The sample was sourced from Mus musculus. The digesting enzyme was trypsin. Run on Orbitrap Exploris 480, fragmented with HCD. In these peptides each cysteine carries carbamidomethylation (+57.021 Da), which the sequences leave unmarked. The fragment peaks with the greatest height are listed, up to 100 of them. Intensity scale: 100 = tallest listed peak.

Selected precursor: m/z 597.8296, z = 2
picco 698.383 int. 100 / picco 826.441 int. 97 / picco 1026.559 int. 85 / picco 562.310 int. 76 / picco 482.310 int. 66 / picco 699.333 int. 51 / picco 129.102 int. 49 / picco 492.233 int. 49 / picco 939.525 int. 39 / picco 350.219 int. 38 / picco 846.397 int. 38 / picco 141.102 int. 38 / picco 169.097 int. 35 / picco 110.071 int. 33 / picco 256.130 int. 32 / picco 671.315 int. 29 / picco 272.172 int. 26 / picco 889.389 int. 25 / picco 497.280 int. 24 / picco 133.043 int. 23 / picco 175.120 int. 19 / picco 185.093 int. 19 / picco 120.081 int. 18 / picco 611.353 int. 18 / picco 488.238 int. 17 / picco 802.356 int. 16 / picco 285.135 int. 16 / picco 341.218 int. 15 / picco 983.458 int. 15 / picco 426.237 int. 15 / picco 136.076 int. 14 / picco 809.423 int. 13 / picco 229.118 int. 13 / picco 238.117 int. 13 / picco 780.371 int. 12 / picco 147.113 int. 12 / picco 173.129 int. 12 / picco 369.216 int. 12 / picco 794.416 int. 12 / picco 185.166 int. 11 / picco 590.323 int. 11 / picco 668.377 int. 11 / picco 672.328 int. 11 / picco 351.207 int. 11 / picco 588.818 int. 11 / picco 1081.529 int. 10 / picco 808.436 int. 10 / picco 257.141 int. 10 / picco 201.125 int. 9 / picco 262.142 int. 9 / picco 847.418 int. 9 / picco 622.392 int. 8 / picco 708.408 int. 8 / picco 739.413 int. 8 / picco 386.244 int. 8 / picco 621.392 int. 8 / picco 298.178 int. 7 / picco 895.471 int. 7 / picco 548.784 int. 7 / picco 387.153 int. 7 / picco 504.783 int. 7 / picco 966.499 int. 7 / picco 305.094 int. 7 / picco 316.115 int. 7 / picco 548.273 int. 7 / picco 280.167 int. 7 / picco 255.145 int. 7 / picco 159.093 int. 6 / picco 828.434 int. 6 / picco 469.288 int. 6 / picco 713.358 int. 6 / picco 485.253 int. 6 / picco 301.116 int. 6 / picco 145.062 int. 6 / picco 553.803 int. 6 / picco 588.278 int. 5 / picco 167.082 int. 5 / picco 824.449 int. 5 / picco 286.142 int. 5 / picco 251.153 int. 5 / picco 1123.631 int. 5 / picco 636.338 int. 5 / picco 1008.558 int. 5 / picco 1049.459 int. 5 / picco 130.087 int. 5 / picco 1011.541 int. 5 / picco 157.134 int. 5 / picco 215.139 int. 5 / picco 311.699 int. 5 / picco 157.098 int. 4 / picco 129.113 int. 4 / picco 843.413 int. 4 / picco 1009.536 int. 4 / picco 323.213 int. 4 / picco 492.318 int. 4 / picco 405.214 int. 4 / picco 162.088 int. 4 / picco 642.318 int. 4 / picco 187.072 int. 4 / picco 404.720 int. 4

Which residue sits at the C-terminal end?
R, arginine.

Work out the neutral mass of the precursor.
Neutral mass: 1193.645 Da; formula: (m/z − 1.00728) × 2.

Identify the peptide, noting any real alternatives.
APSLQSEPLPR, very strong

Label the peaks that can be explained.
129.113: Imm-R, 141.102: a2, 157.098: internal PS-CO, 167.082: internal PS-H2O, 169.097: b2, 173.129: internal SL-CO, 175.120: y1, 185.093: internal PS, 201.125: internal SL, 238.117: b3-H2O, 255.145: y2-NH3, 256.130: b3, 272.172: y2, 280.167: internal PSL-H2O, 298.178: internal PSL, 341.218: a4, 351.207: b4-H2O, 369.216: b4, 404.720: y7-H2O²⁺, 405.214: y7-NH3²⁺, 426.237: internal PSLQ, 482.310: y4, 497.280: b5, 504.783: y9-H2O²⁺, 553.803: y10-NH3²⁺, 562.310: y10²⁺, 588.818: parent-H2O²⁺, 611.353: y5, 698.383: y6, 713.358: b7, 808.436: y7-H2O, 809.423: y7-NH3, 826.441: y7, 939.525: y8, 1008.558: y9-H2O, 1009.536: y9-NH3, 1026.559: y9
Further peaks fit a co-eluting peptide: VLHFPNPEDK [z=2] - 147.113: y1, 262.142: y2, 350.219: b3, 488.238: y4, 699.333: y6, 846.397: y7, 983.458: y8